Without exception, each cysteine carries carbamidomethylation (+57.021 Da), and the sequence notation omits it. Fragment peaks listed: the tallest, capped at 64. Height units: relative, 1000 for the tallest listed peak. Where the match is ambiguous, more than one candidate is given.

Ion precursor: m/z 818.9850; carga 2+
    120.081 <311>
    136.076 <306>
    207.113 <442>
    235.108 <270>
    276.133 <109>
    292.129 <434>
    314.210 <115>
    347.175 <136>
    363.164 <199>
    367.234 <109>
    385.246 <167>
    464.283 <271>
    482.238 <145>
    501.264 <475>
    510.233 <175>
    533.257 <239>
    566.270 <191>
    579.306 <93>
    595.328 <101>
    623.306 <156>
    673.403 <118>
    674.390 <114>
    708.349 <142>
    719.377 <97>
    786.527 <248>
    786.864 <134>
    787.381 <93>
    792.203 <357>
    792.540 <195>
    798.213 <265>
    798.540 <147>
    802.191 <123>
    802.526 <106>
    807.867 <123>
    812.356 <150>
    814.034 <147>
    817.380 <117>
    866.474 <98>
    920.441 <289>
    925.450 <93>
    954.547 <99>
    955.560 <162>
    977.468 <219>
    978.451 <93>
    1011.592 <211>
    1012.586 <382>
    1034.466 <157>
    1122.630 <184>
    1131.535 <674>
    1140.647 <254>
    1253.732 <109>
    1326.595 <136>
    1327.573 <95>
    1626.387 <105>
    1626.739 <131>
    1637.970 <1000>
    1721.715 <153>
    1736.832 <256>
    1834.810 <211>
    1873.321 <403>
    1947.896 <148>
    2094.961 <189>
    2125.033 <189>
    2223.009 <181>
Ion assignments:
954.547,y9
1011.592,y10
314.210,b3
385.246,b4
1122.630,y11-NH3
367.234,b4-H2O
Interpretation: SLLALQGPLAGEVLQK (0.90)
Formula: C74H129N19O22 | Theoretical neutral mass: 1635.9560 Da | Mass error: -0.3 ppm | Share of listed intensity explained: 7% | Bonds covered: 4 of 15 | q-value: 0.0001 | Neutral mass: 1635.955 Da | Residues whose order the peaks leave open: S1-L3, L5-Q6, P8-K16

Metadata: Recorded for this sample: organism: Physcomitrella patens. Peptides were produced with trypsin as the protease. Tandem mass spectra were obtained on TripleTOF 5600.